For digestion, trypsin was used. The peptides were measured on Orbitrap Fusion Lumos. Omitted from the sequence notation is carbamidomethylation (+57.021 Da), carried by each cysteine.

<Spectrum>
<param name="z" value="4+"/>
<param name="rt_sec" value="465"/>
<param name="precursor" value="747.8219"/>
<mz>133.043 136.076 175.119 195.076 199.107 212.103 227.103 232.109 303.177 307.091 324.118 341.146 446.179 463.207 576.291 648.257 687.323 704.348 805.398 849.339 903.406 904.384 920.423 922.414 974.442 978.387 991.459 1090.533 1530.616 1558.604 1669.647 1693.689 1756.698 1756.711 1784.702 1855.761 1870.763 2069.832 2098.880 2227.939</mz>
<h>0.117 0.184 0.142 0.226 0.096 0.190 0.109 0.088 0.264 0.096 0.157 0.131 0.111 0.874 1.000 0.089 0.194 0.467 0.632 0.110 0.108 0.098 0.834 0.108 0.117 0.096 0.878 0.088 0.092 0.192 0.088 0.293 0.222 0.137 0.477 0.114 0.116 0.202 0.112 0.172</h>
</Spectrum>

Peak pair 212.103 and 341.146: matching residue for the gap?
The interval measures 129.043 and matches glutamate (E), residue mass 129.043.

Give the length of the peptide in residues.
Peptide length = 26 residues.

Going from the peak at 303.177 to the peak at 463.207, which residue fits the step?
The residue mass of cysteine (C) with carbamidomethylation is 160.031, which matches the gap of 160.030.

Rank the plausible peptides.
NPESGYIEVEHCHGECVADTQLCGAR
P(correct): 0.99

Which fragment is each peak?
- 133.043: imm(C(cam))
- 136.076: imm(Y)
- 175.119: y1
- 195.076: b2-NH3
- 199.107: internal-PE-CO
- 212.103: b2
- 227.103: internal-PE
- 232.109: y4^2
- 303.177: y3
- 324.118: b3-NH3
- 341.146: b3
- 446.179: y4-NH3
- 463.207: y4
- 576.291: y5
- 648.257: b6
- 687.323: y6-NH3
- 704.348: y6
- 805.398: y7
- 920.423: y8
- 974.442: y9-NH3
- 991.459: y9
- 1090.533: y10
- 1870.763: y16
- 2098.880: y18
- 2227.939: y19

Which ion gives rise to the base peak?
m/z 576.291 represents y5, namely the last 5 residues (LCGAR), charge 1+.

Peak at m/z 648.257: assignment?
For m/z 648.257, the assignment is b6: the first 6 residues (NPESGY), charge 1+.

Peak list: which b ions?
b2, b3 and b6.

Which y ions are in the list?
y1, y3, y4, y5, y6, y7, y8, y9, y10, y16, y18 and y19.